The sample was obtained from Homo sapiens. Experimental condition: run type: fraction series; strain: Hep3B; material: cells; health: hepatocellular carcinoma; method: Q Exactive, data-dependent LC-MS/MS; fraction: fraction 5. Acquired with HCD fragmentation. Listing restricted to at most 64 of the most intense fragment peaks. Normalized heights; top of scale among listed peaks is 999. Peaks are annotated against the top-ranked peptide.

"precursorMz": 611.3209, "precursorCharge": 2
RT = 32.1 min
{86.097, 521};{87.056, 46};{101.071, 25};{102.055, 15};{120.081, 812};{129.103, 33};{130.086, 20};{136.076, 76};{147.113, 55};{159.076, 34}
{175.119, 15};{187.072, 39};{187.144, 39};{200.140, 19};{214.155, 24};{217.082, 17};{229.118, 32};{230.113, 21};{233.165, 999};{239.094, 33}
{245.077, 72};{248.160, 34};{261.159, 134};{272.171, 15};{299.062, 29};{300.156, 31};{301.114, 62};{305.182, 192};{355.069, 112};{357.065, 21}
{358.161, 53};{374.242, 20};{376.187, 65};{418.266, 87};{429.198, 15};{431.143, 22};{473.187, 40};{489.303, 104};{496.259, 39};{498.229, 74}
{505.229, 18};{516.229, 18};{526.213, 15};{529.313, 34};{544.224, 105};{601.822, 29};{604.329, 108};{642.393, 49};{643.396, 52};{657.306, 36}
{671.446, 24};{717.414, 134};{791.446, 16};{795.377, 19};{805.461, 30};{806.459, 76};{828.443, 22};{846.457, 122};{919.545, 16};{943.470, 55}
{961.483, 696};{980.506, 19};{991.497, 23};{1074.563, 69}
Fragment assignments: 86.097 [Imm-L/I]; 102.055 [Imm-E]; 120.081 [Imm-F]; 129.103 [y(1)-H2O]; 130.086 [y(1)-NH3]; 147.113 [y(1)]; 159.076 [GT internal]; 187.072 [DA internal]; 217.082 [DE-CO internal]; 229.118 [ID internal]; 233.165 [a(2)]; 245.077 [DE internal]; 248.160 [y(2)]; 261.159 [b(2)]; 300.156 [LDA internal]; 305.182 [y(3)]; 358.161 [IDE internal]; 376.187 [b(3)]; 418.266 [y(4)]; 429.198 [ELDA internal]; 473.187 [DELD internal]; 489.303 [y(5)]; 505.229 [b(4)]; 604.329 [y(6)]; 717.414 [y(7)]; 828.443 [y(8)-H2O]; 846.457 [y(8)]; 943.470 [y(9)-H2O]; 961.483 [y(9)]; 1074.563 [y(10)]
Possible sequences:
1) FIDELDAIGTK - low, 50%
2) FIDEIDAIGTK - low, 50%
Observed mass: 1220.627 Da